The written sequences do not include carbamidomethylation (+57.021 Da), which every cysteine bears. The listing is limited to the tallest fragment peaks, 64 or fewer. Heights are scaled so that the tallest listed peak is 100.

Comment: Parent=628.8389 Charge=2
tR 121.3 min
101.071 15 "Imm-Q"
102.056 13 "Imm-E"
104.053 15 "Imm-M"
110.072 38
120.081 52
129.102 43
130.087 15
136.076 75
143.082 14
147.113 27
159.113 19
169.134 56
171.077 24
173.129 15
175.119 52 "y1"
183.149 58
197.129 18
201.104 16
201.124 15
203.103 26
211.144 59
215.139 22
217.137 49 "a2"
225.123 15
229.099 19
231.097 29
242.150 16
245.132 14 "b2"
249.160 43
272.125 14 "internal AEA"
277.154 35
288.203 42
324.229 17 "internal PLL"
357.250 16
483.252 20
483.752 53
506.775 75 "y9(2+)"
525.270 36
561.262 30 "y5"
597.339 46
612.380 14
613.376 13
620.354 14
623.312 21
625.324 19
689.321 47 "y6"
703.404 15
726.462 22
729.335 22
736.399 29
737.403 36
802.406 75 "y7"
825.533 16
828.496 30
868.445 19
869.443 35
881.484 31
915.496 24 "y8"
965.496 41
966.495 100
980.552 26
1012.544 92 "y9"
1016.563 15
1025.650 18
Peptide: LMPLLQAEADR
Confidence in the match: confident
Molecular formula: C54H93N15O17S | Theoretical neutral mass: 1255.6595 Da | Mass error: +3.0 ppm | Bond coverage: 6 of 10 | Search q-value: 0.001 | Organism: Gallus gallus

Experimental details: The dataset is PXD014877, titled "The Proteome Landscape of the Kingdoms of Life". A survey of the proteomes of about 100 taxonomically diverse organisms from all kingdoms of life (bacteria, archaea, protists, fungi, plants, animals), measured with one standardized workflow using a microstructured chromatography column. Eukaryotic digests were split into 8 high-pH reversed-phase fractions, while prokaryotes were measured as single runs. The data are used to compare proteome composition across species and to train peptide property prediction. Conditions of this sample: organism: Gallus gallus; fraction: high-pH fraction 7. Proteins were subjected to digestion with trypsin. The instrument was Q Exactive, and the fragmentation method was HCD.